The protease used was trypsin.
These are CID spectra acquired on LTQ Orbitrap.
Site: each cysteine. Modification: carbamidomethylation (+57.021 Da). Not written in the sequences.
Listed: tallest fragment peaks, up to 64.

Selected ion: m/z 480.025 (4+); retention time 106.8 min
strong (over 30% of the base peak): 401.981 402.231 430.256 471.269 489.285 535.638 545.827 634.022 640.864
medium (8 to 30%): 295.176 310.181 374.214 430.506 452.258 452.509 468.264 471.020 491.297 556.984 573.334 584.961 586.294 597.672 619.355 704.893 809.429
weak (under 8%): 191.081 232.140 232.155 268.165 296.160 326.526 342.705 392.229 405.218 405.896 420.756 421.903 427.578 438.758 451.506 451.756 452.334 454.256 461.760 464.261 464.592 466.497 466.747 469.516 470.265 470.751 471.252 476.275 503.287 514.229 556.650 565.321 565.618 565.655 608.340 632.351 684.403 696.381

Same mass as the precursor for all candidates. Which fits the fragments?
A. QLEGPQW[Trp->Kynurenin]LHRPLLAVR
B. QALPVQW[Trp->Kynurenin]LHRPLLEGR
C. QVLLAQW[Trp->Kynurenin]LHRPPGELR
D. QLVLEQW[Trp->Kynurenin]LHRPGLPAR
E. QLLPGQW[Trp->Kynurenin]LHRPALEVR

Choose B, QALPVQW[Trp->Kynurenin]LHRPLLEGR. Matches among the b and y ions: 0 for A, 14 for B, 0 for C, 1 for D and 10 for E.

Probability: 90%
Ion assignments: 232.14: y2, 684.40: y6, 342.71: y6++, 420.76: y7++, 489.29: y8++, 326.53: y8+++, 545.83: y9++, 640.86: y10++, 427.58: y10+++, 704.89: y11++, 470.27: y11+++, 503.29: y12+++, 535.64: y13+++, 401.98: y13++++, 573.33: y14+++, 632.35: y10-NH3++, 696.38: y11-NH3++, 295.18: b3-H2O, 296.16: b3-NH3, 392.23: b4-H2O, 491.30: b5-H2O, 619.36: b6-H2O, 809.43: b7-H2O, 608.34: b10-H2O++, 402.23: y13++++ M+1